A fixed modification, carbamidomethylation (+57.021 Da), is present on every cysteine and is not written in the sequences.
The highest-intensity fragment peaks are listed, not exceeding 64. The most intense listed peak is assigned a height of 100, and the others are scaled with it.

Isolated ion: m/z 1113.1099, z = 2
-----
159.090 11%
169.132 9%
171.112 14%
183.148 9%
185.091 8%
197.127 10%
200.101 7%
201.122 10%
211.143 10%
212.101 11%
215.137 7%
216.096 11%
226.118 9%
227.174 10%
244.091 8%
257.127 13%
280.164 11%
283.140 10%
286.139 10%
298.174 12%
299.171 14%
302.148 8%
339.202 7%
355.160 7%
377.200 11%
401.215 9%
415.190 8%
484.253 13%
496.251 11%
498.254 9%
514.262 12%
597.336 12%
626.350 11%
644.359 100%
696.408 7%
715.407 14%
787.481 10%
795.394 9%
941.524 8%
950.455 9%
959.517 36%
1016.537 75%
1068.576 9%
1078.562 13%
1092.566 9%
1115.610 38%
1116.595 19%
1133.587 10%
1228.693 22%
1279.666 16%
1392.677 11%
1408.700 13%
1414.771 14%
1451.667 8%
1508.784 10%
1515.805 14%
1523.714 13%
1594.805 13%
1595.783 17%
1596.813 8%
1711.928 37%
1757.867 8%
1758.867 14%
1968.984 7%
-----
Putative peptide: VAQNTPVTWLVGPFAPGITEK
Confidence: 90%
Not ruled out: none found
PTMs: none
Error: +7.2 ppm
Intensity explained: 65%
Bond coverage: 12 of 20
Protein match: Perilipin-3 (PLIN3, O60664)
Neutral mass: 2224.205 Da
Residues whose order the peaks leave open: V1-A2, N4-T5, P6-V7, P13-F14, P16-I18, T19-K21
Assigned peaks: y6 (644.359) | y10 (1016.537) | y11 (1115.610) | y16 (1711.928) | y9 (959.517) | y12 (1228.693) | y13 (1414.771) | y7 (715.407) | b3 (299.171) | b2 (171.112) | y14 (1515.805) | int PVTW (484.253) | int PVTWL (597.336) | b5 (514.262) | int TPV (298.174) | b5-H2O (496.251) | y3 (377.200) | int NT (216.096) | int TPV-H2O (280.164) | y6-H2O (626.350) | immonium W (159.090) | int PV (197.127) | int VT (201.122) | int PGITE (498.254) | b10-H2O (1092.566) | int APG (226.118) | int TWL (401.215) | int PV-CO (169.132) | int GPF (302.148) | int AQNT (415.190) | int AQ (200.101) | int PVTWLV (696.408) | int IT (215.137) | int APGI (339.202)

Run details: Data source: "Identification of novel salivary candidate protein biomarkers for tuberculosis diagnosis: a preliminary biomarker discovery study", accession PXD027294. The sample material stems from Homo sapiens. The sample: material: saliva. Proteins were subjected to digestion with trypsin. Fragmentation was carried out by HCD, with Q Exactive as the instrument.